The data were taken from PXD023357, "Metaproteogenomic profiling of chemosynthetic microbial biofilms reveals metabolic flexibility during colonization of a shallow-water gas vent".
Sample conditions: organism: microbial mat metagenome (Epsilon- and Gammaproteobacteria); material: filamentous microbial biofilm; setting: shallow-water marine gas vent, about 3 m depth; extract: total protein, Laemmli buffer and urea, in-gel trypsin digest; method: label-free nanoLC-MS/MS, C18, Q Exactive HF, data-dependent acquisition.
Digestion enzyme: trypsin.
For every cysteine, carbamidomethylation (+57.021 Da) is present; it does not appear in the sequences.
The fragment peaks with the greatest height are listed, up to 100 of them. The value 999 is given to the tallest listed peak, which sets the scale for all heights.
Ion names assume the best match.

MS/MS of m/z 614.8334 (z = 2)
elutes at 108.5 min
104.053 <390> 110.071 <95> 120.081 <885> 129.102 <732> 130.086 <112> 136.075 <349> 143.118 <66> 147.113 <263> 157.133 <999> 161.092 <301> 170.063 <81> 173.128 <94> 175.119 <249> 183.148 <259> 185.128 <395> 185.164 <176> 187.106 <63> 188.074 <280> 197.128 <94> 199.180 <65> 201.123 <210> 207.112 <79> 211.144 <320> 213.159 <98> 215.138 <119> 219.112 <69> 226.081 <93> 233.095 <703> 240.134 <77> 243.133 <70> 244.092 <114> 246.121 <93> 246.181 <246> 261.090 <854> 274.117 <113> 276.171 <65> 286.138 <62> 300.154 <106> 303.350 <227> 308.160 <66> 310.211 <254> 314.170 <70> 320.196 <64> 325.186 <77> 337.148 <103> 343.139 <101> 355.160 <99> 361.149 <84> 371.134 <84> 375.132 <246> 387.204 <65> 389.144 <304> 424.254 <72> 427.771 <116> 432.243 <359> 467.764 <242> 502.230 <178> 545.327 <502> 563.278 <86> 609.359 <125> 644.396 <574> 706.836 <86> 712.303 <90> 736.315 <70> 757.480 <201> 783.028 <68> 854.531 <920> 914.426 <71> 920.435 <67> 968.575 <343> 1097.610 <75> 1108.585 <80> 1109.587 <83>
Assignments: y8 854.531, b2 261.090, y1-H2O 129.102, a2 233.095, y6 644.396, y5 545.327, imm M 104.053, y4 432.243, y9 968.575, y1 147.113, internal PIV 310.211, y2 246.181, b3 375.132, y7 757.480, internal PIVIGE 609.359, y8^2+ 427.771, y1-NH3 130.086, internal IGE 300.154, internal NPI 325.186, y10 1097.610, internal NPIV 424.254, internal GEV 286.138
Candidates, best first:
* MENPIVIGEVK | 99%
PTMs: none
Elemental formula: C54H93N13O17S
Calculated monoisotopic mass: 1227.6533 Da
Precursor mass error: -0.9 ppm
Explained intensity: 47%
Backbone bonds with an ion: 9 of 10
Order not fixed by the main ion series: G8-E9